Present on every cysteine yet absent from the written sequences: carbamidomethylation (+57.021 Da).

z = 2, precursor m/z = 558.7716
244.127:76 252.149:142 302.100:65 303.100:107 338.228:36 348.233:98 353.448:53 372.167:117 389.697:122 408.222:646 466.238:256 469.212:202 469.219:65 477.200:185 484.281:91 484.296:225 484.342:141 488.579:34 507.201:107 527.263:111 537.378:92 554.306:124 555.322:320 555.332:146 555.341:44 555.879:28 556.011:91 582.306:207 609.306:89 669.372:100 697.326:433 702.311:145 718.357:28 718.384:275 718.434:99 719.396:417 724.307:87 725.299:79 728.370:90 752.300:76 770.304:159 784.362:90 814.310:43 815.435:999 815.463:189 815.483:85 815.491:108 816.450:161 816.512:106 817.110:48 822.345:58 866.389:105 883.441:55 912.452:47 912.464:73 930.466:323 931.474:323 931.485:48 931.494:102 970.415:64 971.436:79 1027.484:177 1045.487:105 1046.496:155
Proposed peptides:
- ADDPYAHLSK | 99%
Theoretical neutral mass: 1115.5247 Da
Intensity explained: 40%
Backbone bonds with an ion: 8 of 9
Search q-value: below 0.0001
Protein's organism: Homo sapiens
Measured neutral mass: 1115.529 Da
Fragment ions: y7 (815.44) | y7^2 (408.22) | y8 (930.47) | y8 isotope (931.47) | y5 (555.32) | y6 (718.38) | y9-H2O (1027.48) | b7 (770.30) | int(YAH) (372.17) | y9 (1045.49) | y4 (484.28) | b7-H2O (752.30) | b3 (302.10) | int(PYAH) (469.22) | b9 (970.42) | y8-H2O (912.45)

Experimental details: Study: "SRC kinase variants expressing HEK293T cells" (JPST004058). Sample organism: Homo sapiens. Sample details: strain: HEK293T; material: cell lysate; extract: TiO2 phosphopeptide enrichment. The peptides result from digestion with trypsin.